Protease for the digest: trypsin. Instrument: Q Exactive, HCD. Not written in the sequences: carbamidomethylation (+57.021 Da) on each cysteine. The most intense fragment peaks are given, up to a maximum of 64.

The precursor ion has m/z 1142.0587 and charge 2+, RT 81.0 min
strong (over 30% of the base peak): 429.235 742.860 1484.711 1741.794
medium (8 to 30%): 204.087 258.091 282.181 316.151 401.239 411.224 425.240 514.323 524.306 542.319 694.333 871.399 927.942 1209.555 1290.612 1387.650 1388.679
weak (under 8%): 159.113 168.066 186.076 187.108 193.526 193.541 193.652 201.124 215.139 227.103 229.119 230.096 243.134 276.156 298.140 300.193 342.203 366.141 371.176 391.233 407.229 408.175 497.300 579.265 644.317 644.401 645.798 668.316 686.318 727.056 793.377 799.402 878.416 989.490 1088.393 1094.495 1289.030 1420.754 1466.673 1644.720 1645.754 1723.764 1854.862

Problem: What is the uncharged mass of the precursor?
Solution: The expression (m/z − 1.00728) × 2 evaluates to 2282.103 Da.

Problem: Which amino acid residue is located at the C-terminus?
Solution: K (lysine).

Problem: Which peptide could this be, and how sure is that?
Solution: LSVEIPCPPPVSEADLSTDEK
Probability: 99%
Next best: -

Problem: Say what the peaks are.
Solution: 159.113 (int(SV-CO)), 187.108 (int(SV)), 201.124 (b2), 215.139 (int(EI-CO)), 229.119 (int(VE)), 230.096 (int(PC-CO)), 243.134 (int(EI)), 258.091 (int(PC)), 276.156 (y2), 282.181 (b3-H2O), 298.140 (int(SVE-H2O)), 300.193 (b3), 316.151 (int(SVE)), 342.203 (int(VEI)), 371.176 (int(IPC)), 391.233 (int(PPPV)), 401.239 (a4), 411.224 (b4-H2O), 429.235 (b4), 514.323 (a5), 524.306 (b5-H2O), 542.319 (b5), 579.265 (y5), 645.798 (y12²⁺), 694.333 (y13²⁺), 742.860 (y14²⁺), 799.402 (b7), 871.399 (y16²⁺), 878.416 (y8), 927.942 (y17²⁺), 1094.495 (y10), 1290.612 (y12), 1387.650 (y13), 1466.673 (y14-H2O), 1484.711 (y14), 1644.720 (y15), 1723.764 (y16-H2O), 1741.794 (y16), 1854.862 (y17)

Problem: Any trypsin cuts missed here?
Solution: Count: 0.